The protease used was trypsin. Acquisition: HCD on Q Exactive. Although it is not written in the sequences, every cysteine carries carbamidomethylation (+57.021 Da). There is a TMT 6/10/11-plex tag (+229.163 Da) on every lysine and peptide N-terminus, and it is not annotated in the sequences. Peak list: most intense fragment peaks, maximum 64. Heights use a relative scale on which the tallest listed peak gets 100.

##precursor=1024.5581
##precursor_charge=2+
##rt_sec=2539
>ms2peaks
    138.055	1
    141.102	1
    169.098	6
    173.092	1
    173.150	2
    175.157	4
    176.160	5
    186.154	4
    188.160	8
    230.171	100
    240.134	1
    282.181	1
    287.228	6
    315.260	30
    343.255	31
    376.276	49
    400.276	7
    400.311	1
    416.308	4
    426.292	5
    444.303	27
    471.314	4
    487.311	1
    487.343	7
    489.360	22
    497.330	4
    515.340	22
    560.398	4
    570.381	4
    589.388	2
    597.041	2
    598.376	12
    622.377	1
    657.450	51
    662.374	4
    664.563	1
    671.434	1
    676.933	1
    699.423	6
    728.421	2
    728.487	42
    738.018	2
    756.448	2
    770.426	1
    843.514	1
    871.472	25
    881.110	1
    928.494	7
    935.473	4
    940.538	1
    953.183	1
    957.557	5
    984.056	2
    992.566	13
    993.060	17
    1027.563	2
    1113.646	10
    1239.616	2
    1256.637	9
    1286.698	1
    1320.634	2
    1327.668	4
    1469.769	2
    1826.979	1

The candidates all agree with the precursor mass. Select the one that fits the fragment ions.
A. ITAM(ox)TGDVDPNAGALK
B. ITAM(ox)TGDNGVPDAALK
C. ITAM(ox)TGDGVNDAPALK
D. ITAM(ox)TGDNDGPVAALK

C, peptide ITAM(ox)TGDGVNDAPALK.

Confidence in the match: confident
Fragment assignments:
- cleaved tag, 230.171
- y4, 657.450
- y1, 376.276
- y5, 728.487
- b1, 343.255
- a1, 315.260
- b2, 444.303
- b7-CH4SO, 871.472
- b3, 515.340
- y2, 489.360
- precursor-CH4SO++ isotope, 993.060
- precursor-CH4SO++, 992.566
- b4-CH4SO, 598.376
- y9, 1113.646
- b11-CH4SO, 1256.637
- a3, 487.343
- b8-CH4SO, 928.494
- internal-AP, 169.098
- b5-CH4SO, 699.423
- b2-H2O, 426.292
- y7, 957.557
- b3-H2O, 497.330
- a2, 416.308
- b12-CH4SO, 1327.668
- y3, 560.398
- b7, 935.473
- b4, 662.374
- b9-CH4SO, 1027.563
- b6-CH4SO, 756.448
- b11, 1320.634
- y6, 843.514
- internal-AP-CO, 141.102
- internal-APA, 240.134
- internal-PAL, 282.181
- internal-TA, 173.092
- y7-NH3, 940.538